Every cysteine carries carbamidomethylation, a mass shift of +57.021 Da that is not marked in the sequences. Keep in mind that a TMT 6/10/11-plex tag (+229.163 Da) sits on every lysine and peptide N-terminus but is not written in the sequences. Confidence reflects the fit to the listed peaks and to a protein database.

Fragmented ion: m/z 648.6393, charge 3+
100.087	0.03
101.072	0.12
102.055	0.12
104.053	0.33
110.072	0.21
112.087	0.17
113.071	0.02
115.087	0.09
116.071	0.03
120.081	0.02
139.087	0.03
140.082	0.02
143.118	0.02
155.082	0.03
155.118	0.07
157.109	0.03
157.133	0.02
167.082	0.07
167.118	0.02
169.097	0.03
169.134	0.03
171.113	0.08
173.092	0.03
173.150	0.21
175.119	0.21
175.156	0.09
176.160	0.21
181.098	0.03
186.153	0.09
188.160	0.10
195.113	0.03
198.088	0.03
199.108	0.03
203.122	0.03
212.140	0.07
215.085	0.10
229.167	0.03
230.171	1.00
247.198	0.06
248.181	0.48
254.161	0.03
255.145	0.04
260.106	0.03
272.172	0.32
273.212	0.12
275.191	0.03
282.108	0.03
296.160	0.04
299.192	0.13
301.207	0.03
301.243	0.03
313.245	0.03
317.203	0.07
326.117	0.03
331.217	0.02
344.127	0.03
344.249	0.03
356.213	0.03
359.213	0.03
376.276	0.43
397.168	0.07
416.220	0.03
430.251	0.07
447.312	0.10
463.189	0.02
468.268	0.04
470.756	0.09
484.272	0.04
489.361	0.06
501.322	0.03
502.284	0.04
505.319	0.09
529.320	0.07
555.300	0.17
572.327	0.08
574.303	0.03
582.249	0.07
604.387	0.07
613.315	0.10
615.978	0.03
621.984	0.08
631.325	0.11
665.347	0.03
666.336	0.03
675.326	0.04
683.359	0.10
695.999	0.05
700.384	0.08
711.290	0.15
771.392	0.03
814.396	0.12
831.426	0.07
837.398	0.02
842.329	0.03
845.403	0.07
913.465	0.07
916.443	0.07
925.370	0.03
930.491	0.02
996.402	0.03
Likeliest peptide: S(ph)GQEMTAVMQSGRPR - secure, 99%
Mods: phosphorylation on S1
Theoretical neutral mass: 1942.8957 Da
Mass error: +0.2 ppm
Matched intensity: 45%
Cleavages seen: 10 of 14
Observed mass: 1942.896 Da
Stretches of unproven order: G2-Q3, T6-A7, S11-R13
Assignments: 175.119 y1 +R; 272.172 y2 +P; 572.327 y5 +SGR; 700.384 y6 +Q; 831.426 y7 +M; 416.220 y7^2; 930.491 y8 +V; 397.168 b1 +S(ph); 582.249 b3 +GQ; 711.290 b4 +E; 842.329 b5 +M; 157.109 y1-H2O; 254.161 y2-H2O; 255.145 y2-NH3; 468.268 y4-NH3; 555.300 y5-NH3; 683.359 y6-NH3; 814.396 y7-NH3; 913.465 y8-NH3; 356.213 b2-H3PO4; 484.272 b3-H3PO4; 613.315 b4-H3PO4; 845.403 b6-H3PO4; 925.370 b6-H2O; 916.443 b7-H3PO4; 996.402 b7-H2O; 615.978 precursor-H3PO4^3; 101.072 immonium Q; 102.055 immonium E; 104.053 immonium M; 112.087 immonium R-NH3; 230.171 cleaved tag

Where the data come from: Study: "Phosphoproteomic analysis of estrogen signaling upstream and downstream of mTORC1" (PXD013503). The material is from Homo sapiens. Sample conditions: strain: MCF-7; material: cells; mixed conditions: estrogen; estrogen plus rapamycin. Mass spectrometer: Q Exactive.